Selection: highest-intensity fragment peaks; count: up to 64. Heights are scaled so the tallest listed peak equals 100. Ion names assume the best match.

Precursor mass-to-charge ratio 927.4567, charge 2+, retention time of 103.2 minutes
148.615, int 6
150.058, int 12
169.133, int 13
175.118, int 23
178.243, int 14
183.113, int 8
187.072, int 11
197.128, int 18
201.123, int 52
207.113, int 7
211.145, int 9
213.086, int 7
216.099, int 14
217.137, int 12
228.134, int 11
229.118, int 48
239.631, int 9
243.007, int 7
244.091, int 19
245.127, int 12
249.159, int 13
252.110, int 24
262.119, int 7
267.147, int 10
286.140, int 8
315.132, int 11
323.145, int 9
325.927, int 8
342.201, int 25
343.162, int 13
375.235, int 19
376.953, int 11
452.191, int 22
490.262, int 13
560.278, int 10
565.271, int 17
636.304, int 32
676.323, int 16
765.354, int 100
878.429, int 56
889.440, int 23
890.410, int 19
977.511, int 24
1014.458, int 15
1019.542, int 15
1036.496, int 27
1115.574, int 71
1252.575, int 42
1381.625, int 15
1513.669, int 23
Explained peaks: {"y1": 150.06, "b2": 252.11, "b3": 323.15, "b4": 452.19, "b5": 565.27, "b6": 636.30, "b7": 765.35, "b8": 878.43, "b9": 977.51, "int GGL": 228.13, "int GLD": 286.14, "int NAE": 315.13, "int EIV": 342.20, "int GGLD": 343.16}
Plausible peptides:
#1 HNAELAEIVTNVGGLDAM (99%)
Formula: C78H128N22O28S
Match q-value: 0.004
Protein match: Sperm-associated antigen 6 (g.19714, A0A1B6F7E2)
Neutral mass: 1852.899 Da
Cleavage: one end was not made by the enzyme

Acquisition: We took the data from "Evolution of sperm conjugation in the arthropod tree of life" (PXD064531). For digestion, trypsin was used. Instrument | Orbitrap Fusion Lumos.